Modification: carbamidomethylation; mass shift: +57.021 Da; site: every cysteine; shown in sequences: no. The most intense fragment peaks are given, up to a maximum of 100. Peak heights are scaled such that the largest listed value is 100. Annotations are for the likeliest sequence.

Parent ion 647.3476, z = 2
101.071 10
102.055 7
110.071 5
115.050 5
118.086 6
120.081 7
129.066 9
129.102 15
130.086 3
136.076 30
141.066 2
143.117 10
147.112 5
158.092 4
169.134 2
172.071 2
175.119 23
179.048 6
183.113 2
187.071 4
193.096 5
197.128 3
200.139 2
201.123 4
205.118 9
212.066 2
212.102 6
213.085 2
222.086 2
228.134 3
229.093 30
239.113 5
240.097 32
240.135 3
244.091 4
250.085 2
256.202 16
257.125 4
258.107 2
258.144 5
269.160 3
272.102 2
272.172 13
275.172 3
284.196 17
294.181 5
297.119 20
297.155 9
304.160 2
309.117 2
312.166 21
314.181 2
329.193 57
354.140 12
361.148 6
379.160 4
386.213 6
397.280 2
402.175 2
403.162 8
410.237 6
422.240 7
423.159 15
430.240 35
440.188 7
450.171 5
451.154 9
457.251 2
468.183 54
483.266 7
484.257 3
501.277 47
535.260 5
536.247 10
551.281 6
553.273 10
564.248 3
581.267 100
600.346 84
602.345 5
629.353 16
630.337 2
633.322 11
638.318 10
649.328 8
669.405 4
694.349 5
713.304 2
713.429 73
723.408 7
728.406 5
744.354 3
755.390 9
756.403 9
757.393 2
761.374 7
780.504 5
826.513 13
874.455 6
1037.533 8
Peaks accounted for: 175.12: y1 +R, 329.19: y3 +PG, 430.24: y4 +T, 501.28: y5 +A, 600.35: y6 +V, 713.43: y7 +I, 826.51: y8 +I, 240.10: b2 +[-17.0265]-QQ, 297.12: b3 +G, 354.14: b4 +G, 468.18: b5 +N, 581.27: b6 +I, 694.35: b7 +I, 158.09: y1-NH3, 312.17: y3-NH3, 483.27: y5-H2O, 222.09: b2-H2O, 450.17: b5-H2O, 451.15: b5-NH3, 212.10: a2, 440.19: a5, 553.27: a6, 115.05: int(GG), 172.07: int(GN), 200.14: int(NI-CO), 228.13: int(NI), 229.09: int(GGN), 284.20: int(IVA), 397.28: int(IIVA), 101.07: Imm-Q
Proposed peptide: [-17.0265]-QQGGNIIVATPGR - 99%
Precursor mass error: -2.4 ppm
Matched intensity: 63%
Cleavages seen: 10 of 12
Order not shown by the fragments: Q1-Q2, P11-G12

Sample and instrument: Source species: Homo sapiens. Conditions of this sample: run type: fraction series; strain: MHCC97H; material: cells; health: hepatocellular carcinoma; method: Q Exactive, data-dependent LC-MS/MS. Fragmentation was done with HCD.